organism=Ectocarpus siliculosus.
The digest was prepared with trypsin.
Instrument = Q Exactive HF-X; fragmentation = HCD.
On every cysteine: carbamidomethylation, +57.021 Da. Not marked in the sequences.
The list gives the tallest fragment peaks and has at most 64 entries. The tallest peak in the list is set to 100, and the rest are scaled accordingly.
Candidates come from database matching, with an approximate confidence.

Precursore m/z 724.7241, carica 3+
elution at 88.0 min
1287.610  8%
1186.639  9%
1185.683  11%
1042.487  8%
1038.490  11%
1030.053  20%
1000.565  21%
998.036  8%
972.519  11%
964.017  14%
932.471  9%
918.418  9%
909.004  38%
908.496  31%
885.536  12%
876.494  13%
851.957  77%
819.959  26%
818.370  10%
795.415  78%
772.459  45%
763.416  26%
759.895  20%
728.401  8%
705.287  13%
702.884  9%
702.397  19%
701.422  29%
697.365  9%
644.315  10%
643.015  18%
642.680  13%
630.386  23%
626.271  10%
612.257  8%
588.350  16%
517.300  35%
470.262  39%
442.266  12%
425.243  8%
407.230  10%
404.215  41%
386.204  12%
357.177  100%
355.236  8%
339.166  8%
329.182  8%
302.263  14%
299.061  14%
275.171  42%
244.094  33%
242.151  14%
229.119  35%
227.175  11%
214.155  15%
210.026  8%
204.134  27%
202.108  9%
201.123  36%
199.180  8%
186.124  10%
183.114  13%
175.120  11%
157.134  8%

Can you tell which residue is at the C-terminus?
Residue: lysine (K).

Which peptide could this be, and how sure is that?
LDQLIADM[Oxidation]AGKDIAALIEAGK 99%

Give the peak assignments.
357.177	b3
795.415	y16++
851.957	y17++
772.459	y8
275.171	y3
404.215	y4
470.262	b4
909.004	y18++ 13C
201.123	a2
229.119	b2
517.300	y5
244.094	internal DQ
908.496	y18++
701.422	y7
204.134	y2
763.416	y16-CH4SO++
819.959	y17-CH4SO++
630.386	y6
1000.565	y10
1030.053	y20++
759.895	y15++
214.155	internal QL-CO
242.151	internal QL
964.017	y19-NH3++
876.494	y18-CH4SO++
885.536	y9
386.204	y4-H2O
442.266	a4
972.519	y19++
1185.683	y12
227.175	internal LI
644.315	b12++
186.124	y2-H2O
1287.610	b12
329.182	a3
355.236	internal QLI
339.166	b3-H2O
998.036	y20-CH4SO++
199.180	internal LI-CO